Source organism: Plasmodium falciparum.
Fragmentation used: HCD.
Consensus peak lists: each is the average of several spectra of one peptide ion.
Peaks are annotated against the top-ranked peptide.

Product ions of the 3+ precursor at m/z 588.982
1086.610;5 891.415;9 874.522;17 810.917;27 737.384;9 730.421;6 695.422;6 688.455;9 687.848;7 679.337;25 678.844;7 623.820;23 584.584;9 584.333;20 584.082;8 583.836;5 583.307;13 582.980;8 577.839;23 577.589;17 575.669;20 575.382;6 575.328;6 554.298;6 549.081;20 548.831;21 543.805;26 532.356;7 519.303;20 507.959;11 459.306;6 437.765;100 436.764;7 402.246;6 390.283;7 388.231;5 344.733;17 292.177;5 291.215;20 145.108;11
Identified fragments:
688.455: y4
344.733: y4(2+)
874.522: y6
437.765: y6(2+)
1086.610: y8
543.805: y8(2+)
623.820: y9(2+)
687.848: y10(2+)
737.384: y11(2+)
292.177: b1
519.303: b3
679.337: b4
891.415: b6
678.844: y10-18(2+)
582.980: precursor-18(3+)
583.307: precursor-17(3+)
145.108: tag ion
Candidate peptides:
#1 (+144.10)-FVQC(+57.02)PDGELQK(+144.10)R (99%)
Modifications: an iTRAQ 4-plex tag on the N-terminus, carbamidomethylation on C4 and an iTRAQ 4-plex tag on K11
Formula: C71[13C]6H125N21[15N]2O22S
Theoretical neutral mass: 1763.9232 Da
Explained intensity: 54%